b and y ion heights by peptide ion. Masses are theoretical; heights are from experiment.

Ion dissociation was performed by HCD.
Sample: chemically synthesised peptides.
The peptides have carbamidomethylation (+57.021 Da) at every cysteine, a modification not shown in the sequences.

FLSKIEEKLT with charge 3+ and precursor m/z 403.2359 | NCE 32
120.066,1.00 = y1
261.160,0.26 = b2
361.245,0.52 = y3
430.758,0.58 = y7 2+
474.274,0.87 = y8 2+
490.287,0.39 = y4
530.816,0.35 = y9 2+
589.371,0.03 = b5
619.330,0.60 = y5
718.413,0.06 = b6
732.414,0.74 = y6
847.456,0.05 = b7
860.509,0.17 = y7
947.541,0.13 = y8

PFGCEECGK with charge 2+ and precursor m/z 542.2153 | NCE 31
147.113,0.12 = y1
204.134,0.09 = y2
245.128,0.24 = b2
302.150,0.05 = b3
364.165,0.19 = y3
493.208,0.11 = y4
493.689,0.11 = y8 2+
591.223,0.03 = b5
622.250,0.07 = y5
782.281,0.09 = y6
839.302,1.00 = y7
986.371,0.60 = y8

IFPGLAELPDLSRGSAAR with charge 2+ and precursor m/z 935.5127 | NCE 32
175.119,0.16 = y1
246.156,0.01 = y2
261.160,0.07 = b2
317.193,0.01 = y3
404.225,0.01 = y4
415.234,0.03 = b4
461.247,0.07 = y5
515.275,0.05 = y10 2+
528.318,0.02 = b5
571.817,0.21 = y11 2+
599.355,0.02 = b6
617.348,0.01 = y6
636.339,0.02 = y12 2+
671.857,0.03 = y13 2+
704.380,0.02 = y7
728.398,0.07 = b7
728.399,0.07 = y14 2+
756.910,0.01 = y15 2+
805.436,1.00 = y16 2+
817.464,0.25 = y8
841.482,0.06 = b8
878.971,0.17 = y17 2+
932.491,0.01 = y9
1029.544,0.08 = y10
1053.562,0.02 = b10
1142.628,0.03 = y11
1271.670,0.02 = y12
1342.707,0.03 = y13
1409.779,0.02 = b13
1512.813,0.01 = y15
1609.866,0.03 = y16
1695.906,0.03 = b17

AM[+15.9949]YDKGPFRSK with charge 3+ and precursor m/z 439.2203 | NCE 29
147.113,0.03 = y1
219.080,0.14 = b2
234.145,0.02 = y2
317.687,0.07 = y5 2+
346.198,0.12 = y6 2+
382.143,0.01 = b3
390.246,0.02 = y3
410.245,0.26 = y7 2+
467.759,0.16 = y8 2+
497.170,0.01 = b4
537.314,0.06 = y4
549.291,1.00 = y9 2+
622.808,0.33 = y10 2+
634.367,0.14 = y5
682.286,0.01 = b6
691.389,0.32 = y6
819.484,0.05 = y7
934.510,0.03 = y8

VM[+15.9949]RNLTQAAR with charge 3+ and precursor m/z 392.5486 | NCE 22
175.119,0.11 = y1
223.130,0.03 = y4 2+
246.156,0.09 = y2
247.111,0.02 = b2
259.131,0.08 = b4 2+
273.653,0.08 = y5 2+
315.673,0.19 = b5 2+
317.193,0.51 = y3
330.195,0.03 = y6 2+
366.197,0.33 = b6 2+
430.226,0.05 = b7 2+
445.252,1.00 = y4
465.267,0.21 = y8 2+
517.255,0.15 = b4
538.785,0.54 = y9 2+
546.299,0.32 = y5
630.339,0.18 = b5
659.383,0.01 = y6
731.387,0.07 = b6

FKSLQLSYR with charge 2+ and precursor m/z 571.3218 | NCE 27
175.119,0.03 = y1
276.171,0.28 = b2
338.182,0.02 = y2
363.203,0.06 = b3
425.214,0.07 = y3
476.287,0.02 = b4
497.788,0.25 = y8 2+
538.298,0.10 = y4
604.345,0.02 = b5
666.357,0.16 = y5
717.429,0.02 = b6
779.441,0.14 = y6
804.461,0.01 = b7
866.473,1.00 = y7
967.525,0.01 = b8
994.568,0.01 = y8

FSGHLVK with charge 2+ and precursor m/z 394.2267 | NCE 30
147.113,0.36 = y1
246.181,0.08 = y2
248.666,0.04 = y4 2+
277.176,0.05 = y5 2+
320.692,0.12 = y6 2+
359.265,0.17 = y3
429.188,0.07 = b4
496.324,0.07 = y4
542.272,0.15 = b5
553.346,0.50 = y5
640.378,1.00 = y6

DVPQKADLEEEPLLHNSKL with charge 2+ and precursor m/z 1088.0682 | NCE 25
215.103,0.01 = b2
347.229,0.01 = y3
461.272,0.06 = y4
598.331,0.13 = y5
639.346,0.05 = b6
711.415,0.04 = y6
754.373,0.05 = b7
857.936,0.01 = b15 2+
867.457,0.02 = b8
868.465,0.06 = y15 2+
914.957,0.04 = b16 2+
921.552,0.14 = y8
958.473,0.03 = b17 2+
981.021,1.00 = y17 2+
996.500,0.02 = b9
1022.521,0.17 = b18 2+
1030.555,0.26 = y18 2+
1050.594,0.03 = y9
1125.542,0.01 = b10
1179.637,0.04 = y10
1254.585,0.04 = b11
1308.679,0.04 = y11
1421.763,0.02 = y12
1536.790,0.02 = y13
1577.806,0.01 = b14
1607.828,0.02 = y14

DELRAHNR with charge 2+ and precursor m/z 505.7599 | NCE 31
175.119,0.30 = y1
245.077,0.10 = b2
289.162,0.06 = y2
327.183,0.02 = y5 2+
383.725,1.00 = y6 2+
418.704,0.02 = b7 2+
426.221,0.06 = y3
448.246,0.94 = y7 2+
497.258,0.93 = y4
514.262,0.06 = b4
722.358,0.10 = b6
836.401,0.15 = b7

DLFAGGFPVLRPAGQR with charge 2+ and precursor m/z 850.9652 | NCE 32
175.119,0.21 = y1
229.118,0.16 = b2
303.178,0.01 = y2
360.199,0.03 = y3
376.187,0.15 = b3
431.236,0.01 = y4
447.224,0.04 = b4
497.301,0.11 = y9 2+
504.245,0.02 = b5
528.289,0.21 = y5
561.267,0.07 = b6
570.835,0.03 = y10 2+
599.346,0.04 = y11 2+
627.857,0.06 = y12 2+
663.375,0.06 = y13 2+
684.390,0.02 = y6
708.335,0.04 = b7
736.910,0.11 = y14 2+
793.452,1.00 = y15 2+
797.474,0.01 = y7
896.542,0.01 = y8
904.456,0.01 = b9
993.595,0.05 = y9
1140.664,0.01 = y10
1173.641,0.05 = b11
1254.707,0.02 = y12
1325.744,0.01 = y13

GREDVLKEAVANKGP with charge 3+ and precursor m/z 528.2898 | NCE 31
116.071,0.30 = y1
173.092,0.50 = y2
301.187,0.11 = y3
399.727,0.06 = b7 2+
415.230,0.07 = y4
457.259,0.14 = y9 2+
458.199,0.23 = b4
464.248,0.41 = b8 2+
486.267,0.28 = y5
499.767,0.28 = b9 2+
549.301,0.06 = b10 2+
557.268,0.38 = b5
563.335,0.03 = y11 2+
584.820,0.08 = b11 2+
585.336,0.20 = y6
641.841,0.08 = b12 2+
656.373,0.23 = y7
670.352,1.00 = b6
705.889,0.27 = b13 2+
734.399,0.21 = b14 2+
785.415,0.18 = y8
798.447,0.27 = b7
913.510,0.04 = y9
927.489,0.03 = b8
1097.595,0.03 = b10
1168.632,0.02 = b11

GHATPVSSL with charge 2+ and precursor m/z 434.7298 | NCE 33
110.071,0.04 = immonium H
132.102,0.63 = y1
195.088,0.40 = b2
219.134,0.66 = y2
232.616,0.16 = b5 2+
266.125,0.45 = b3
282.150,0.04 = b6 2+
306.166,0.06 = y3
325.666,0.04 = b7 2+
367.172,1.00 = b4
464.225,0.22 = b5
502.287,0.02 = y5
563.294,0.23 = b6
650.326,0.09 = b7
737.358,0.08 = b8

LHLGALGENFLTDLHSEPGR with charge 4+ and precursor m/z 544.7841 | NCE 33
175.119,0.07 = y1
251.150,0.27 = b2
329.193,0.35 = y3
341.667,0.31 = y6 2+
364.234,0.11 = b3
396.224,0.02 = b8 2+
398.209,0.27 = y7 2+
421.256,0.06 = b4
453.246,0.02 = b9 2+
455.723,0.16 = y8 2+
458.236,0.10 = y4
492.293,0.45 = b5
506.246,1.00 = y9 2+
526.780,0.04 = b10 2+
544.623,0.04 = b15 3+
545.268,0.68 = y5
562.788,0.81 = y10 2+
605.377,0.27 = b6
636.323,0.28 = y11 2+
662.398,0.27 = b7
682.327,0.30 = y6
688.348,0.02 = y19 3+
693.344,0.15 = y12 2+
786.376,0.03 = y14 2+
791.441,0.21 = b8
795.411,0.09 = y7
905.484,0.22 = b9
910.438,0.12 = y8
1011.485,0.13 = y9
1052.552,0.04 = b10
1124.569,0.03 = y10

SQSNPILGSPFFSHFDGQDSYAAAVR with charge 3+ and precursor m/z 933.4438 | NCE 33
175.119,0.20 = y1
216.098,1.00 = b2
274.187,0.06 = y2
303.130,0.18 = b3
345.224,0.09 = y3
416.262,0.10 = y4
417.173,0.10 = b4
487.299,0.10 = y5
514.226,0.07 = b5
627.310,0.05 = b6
650.362,0.06 = y6
718.831,0.14 = y13 2+
737.394,0.36 = y7
740.394,0.05 = b7
762.347,0.12 = y14 2+
835.882,0.14 = y15 2+
852.421,0.12 = y8
909.416,0.03 = y16 2+
909.926,0.02 = b17 2+
957.942,0.51 = y17 2+
980.480,0.05 = y9
1001.458,0.15 = y18 2+
1029.969,0.47 = y19 2+
1031.469,0.05 = b19 2+
1037.501,0.36 = y10
1086.511,0.40 = y20 2+
1143.053,0.08 = y21 2+
1152.528,0.28 = y11
1191.579,0.35 = y22 2+
1292.117,0.04 = y24 2+
1299.596,0.31 = y12
1436.655,0.16 = y13
1523.687,0.20 = y14
1670.756,0.05 = y15
1914.877,0.06 = y17